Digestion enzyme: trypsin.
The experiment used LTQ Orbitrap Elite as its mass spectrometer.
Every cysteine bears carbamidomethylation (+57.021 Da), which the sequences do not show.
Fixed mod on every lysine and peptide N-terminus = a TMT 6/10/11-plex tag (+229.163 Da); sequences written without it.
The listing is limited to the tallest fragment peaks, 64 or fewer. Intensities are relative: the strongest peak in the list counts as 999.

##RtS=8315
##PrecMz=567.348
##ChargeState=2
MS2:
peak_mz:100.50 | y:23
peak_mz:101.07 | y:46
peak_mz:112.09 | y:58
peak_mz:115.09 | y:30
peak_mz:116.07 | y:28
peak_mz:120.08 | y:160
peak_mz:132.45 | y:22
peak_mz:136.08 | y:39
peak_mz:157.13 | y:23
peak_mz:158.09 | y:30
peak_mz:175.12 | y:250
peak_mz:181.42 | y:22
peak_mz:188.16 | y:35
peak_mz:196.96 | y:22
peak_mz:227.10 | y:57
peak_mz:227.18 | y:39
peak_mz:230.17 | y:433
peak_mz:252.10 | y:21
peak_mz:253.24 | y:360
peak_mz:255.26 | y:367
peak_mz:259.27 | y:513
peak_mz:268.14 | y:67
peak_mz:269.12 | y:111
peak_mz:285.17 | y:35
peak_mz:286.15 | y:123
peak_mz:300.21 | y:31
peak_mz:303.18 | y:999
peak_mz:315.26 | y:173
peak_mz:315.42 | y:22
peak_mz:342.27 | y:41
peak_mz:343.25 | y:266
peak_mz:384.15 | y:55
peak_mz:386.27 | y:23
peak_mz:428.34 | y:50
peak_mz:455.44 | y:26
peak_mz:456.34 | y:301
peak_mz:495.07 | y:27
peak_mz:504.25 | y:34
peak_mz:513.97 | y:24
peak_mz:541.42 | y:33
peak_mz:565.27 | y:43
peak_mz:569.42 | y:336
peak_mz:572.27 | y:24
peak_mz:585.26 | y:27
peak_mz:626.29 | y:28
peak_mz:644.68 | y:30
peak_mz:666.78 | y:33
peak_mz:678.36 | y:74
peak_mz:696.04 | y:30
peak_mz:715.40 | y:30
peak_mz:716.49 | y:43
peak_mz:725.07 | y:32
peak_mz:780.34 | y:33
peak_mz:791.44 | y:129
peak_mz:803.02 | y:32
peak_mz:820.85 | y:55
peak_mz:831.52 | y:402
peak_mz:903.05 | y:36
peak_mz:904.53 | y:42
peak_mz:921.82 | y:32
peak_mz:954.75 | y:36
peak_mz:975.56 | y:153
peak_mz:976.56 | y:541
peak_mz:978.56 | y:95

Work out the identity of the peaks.
175.12 = y1 +R, 303.18 = y2 +Q, 565.27 = y4 +FD, 678.36 = y5 +L, 791.44 = y6 +I, 343.25 = b1 +I, 456.34 = b2 +I, 569.42 = b3 +L, 716.49 = b4 +F, 831.52 = b5 +D, 158.09 = y1-NH3, 285.17 = y2-H2O, 286.15 = y2-NH3, 315.26 = a1, 428.34 = a2, 541.42 = a3, 227.18 = internal IL, 504.25 = internal LFDQ, 101.07 = immonium Q, 112.09 = immonium R-NH3, 120.08 = immonium F, 230.17 = cleaved tag

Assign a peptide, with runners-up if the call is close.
{"IILFDQR": "99%"}

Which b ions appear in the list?
b1, b2, b3, b4 and b5.

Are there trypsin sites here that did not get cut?
The peptide contains none.

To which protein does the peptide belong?
Proline iminopeptidase (MGAL_10B006652, A0A8B6FIV8), residues 66 to 72 (shared; other genes: 1).